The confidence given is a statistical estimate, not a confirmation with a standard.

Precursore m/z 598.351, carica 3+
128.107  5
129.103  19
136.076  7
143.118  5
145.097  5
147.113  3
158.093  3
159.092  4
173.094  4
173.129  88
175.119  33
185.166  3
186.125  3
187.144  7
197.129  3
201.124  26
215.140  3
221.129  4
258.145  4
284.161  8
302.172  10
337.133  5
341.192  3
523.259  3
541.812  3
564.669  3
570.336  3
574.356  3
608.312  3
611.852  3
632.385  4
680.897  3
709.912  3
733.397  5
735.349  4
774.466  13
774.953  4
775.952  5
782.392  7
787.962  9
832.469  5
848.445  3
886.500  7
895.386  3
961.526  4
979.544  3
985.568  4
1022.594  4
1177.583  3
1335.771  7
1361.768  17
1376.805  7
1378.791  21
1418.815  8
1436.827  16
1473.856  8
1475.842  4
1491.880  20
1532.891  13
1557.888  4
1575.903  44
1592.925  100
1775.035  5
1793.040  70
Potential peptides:
- TVTLGGLRSYISTIRR, probability 0.90
Mods: none
Chemical formula: C78H137N25O23
Explained intensity: 68%
Protein: glutamine--fructose-6-phosphate transaminase (isomerizing) (BJF96_g2145, A0A2J8DGY3)
Organism: Verticillium dahliae
Order not fixed by the main ion series: G5-I11, S12-R15
Fragment matches: 136.076 immonium Y | 158.093 y1-NH3 | 173.129 a2 | 175.119 y1 | 187.144 int TL-CO | 197.129 int TL-H2O | 201.124 b2 | 215.140 int TL | 284.161 b3-H2O | 302.172 b3 | 564.669 y15^3 | 632.385 y5 | 680.897 y12-H2O^2 | 787.962 y14-H2O^2 | 1361.768 y12-NH3 | 1378.791 y12 | 1473.856 y13-H2O | 1491.880 y13 | 1575.903 y14-NH3 | 1592.925 y14 | 1793.040 parent

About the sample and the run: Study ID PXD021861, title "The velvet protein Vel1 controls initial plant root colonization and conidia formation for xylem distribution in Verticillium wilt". The biological source of the sample is Verticillium dahliae JR2. Recorded for this sample: strain: JR2; material: mycelium; medium: potato dextrose medium; time: 72 h growth; extract: GFP-Trap affinity pull-down. The enzyme used for digestion was trypsin. The measurements were made on Q Exactive HF. The peak lists were processed by MaxQuant, which moves fragments of known charge to their 1+ m/z.